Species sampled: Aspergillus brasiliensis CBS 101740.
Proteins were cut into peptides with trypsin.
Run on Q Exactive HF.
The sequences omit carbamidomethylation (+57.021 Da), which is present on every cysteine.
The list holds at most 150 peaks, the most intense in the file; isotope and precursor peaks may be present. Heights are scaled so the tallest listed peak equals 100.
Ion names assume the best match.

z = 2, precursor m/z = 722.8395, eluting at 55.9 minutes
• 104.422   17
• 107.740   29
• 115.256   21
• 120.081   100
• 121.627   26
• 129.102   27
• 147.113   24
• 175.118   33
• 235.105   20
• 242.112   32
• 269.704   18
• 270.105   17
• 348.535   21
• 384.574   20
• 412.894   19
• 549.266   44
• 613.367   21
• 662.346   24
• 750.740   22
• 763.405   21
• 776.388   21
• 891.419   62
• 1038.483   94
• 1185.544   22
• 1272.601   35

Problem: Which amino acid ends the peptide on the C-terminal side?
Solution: Arginine (R)

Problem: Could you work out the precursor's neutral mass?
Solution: 1443.664 Da; that is (m/z − 1.00728) times 2.

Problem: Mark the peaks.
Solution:
mz,ion
175.118,y1
549.266,y5
662.346,y6
776.388,y7
891.419,y8
1038.483,y9
1185.544,y10
1272.601,y11
242.112,b3-H2O
120.081,F immonium

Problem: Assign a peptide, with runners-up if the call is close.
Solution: ATSFFDNISSEAR (prob. 99%)

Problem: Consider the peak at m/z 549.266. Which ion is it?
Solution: At m/z 549.266 the ion is y5, which denotes the last 5 residues (SSEAR), charge 1+.

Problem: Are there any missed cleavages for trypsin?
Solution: No, none.